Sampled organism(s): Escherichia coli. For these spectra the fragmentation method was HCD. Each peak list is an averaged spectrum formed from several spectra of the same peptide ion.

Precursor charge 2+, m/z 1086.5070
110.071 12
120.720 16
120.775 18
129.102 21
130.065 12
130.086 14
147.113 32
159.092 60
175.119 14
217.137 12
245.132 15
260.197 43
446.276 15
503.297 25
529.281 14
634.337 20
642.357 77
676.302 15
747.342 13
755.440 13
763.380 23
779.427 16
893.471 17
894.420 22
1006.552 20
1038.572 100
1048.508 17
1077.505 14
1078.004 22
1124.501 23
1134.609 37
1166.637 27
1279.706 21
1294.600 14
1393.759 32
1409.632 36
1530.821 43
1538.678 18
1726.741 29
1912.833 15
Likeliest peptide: FNREEAFTEGLDEMGWLK
Estimated probability: 99%
Matched intensity: 47%
Stretches of unproven order: F1-E5, F7-E9, G10-L11
Annotated peaks:
129.102 → y1-H2O+
130.086 → y1-NH3+
147.113 → y1+
159.092 → imm W
260.197 → y2+
446.276 → y3+
503.297 → y4+
634.337 → y5+
676.302 → b5+
747.342 → b6+
763.380 → y6+
1048.508 → y9+
1077.505 → precursor-H2O++
1078.004 → precursor-NH3++
1124.501 → b9+
1294.600 → b11+
1409.632 → b12+
1538.678 → b13+
1726.741 → b15+
1912.833 → b16+